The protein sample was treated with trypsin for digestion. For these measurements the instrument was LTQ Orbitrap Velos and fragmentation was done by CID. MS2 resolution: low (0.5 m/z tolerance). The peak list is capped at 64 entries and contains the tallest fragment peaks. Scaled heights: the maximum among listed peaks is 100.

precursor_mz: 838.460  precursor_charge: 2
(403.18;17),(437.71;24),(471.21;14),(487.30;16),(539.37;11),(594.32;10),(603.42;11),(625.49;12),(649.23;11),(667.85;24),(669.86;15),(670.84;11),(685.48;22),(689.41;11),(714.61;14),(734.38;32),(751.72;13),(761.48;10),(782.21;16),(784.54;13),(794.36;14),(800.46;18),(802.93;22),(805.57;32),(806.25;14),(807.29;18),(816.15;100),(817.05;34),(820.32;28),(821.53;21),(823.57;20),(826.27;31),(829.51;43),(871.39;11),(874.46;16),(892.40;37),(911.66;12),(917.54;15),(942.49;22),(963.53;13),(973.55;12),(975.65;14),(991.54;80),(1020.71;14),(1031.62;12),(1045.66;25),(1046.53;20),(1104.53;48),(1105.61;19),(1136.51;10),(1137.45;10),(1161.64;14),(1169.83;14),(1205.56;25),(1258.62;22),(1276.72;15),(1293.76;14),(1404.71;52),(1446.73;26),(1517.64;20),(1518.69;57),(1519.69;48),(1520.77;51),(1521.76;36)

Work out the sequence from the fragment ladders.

The neutral mass of the precursor (m/z 838.460, 2+) is 1674.905 Da.

For the y series, read from the C-terminus and start from water plus a proton (19.018):
y(n) 471.21: +452.19 = a gap of unknown composition
y(n) 685.48: +214.27 = a gap (could be D + V, or L/I + T, in either order)
y(n) 784.54: +99.06 = V
y(n) 871.39: +86.85 = S
y(n) 942.49: +71.10 = A
y(n) 1105.61: +163.12 = Y
The whole peptide (MH+) lies 570.30 above the last y ion, matching a gap (could be C(+125.05) + L/I, after taking off the terminal +229.16, in either order)

b ions: N-terminus first, starting mass one proton (1.007):
b(n) 734.38: +733.37 = a gap (could be F + K(+229.16), or K(+229.16) + M(+15.99), after taking off the terminal +229.16, in either order)
b(n) 805.57: +71.19 = A
b(n) 892.40: +86.83 = S
b(n) 991.54: +99.14 = V
b(n) 1104.53: +112.99 = L/I
b(n) 1205.56: +101.03 = T
b(n) 1276.72: +71.16 = A
b(n) 1404.71: +127.99 = Q
Delta mass, final b ion to full peptide (MH+ minus water): 253.19 = a gap (could be P + R, in either order)

Partial sequence: [570.30 Da]YASVLTAQ[253.19 Da]. L is written for L/I.

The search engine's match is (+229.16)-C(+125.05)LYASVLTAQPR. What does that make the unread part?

Gap 570.30 -> (+229.16)-C(+125.05)L (570.304)
Gap 253.19 -> PR (253.154)
The whole peptide comes to 1674.897 Da, against 1674.905 measured.

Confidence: 99%
Labelled peaks: 471.21 (y4) | 685.48 (y6) | 734.38 (b3) | 784.54 (y7) | 805.57 (b4) | 829.51 (precursor-H2O²⁺) | 871.39 (y8) | 874.46 (b5-H2O) | 892.40 (b5) | 942.49 (y9) | 963.53 (a6) | 973.55 (b6-H2O) | 991.54 (b6) | 1104.53 (b7) | 1105.61 (y10) | 1205.56 (b8) | 1258.62 (b9-H2O) | 1276.72 (b9) | 1404.71 (b10)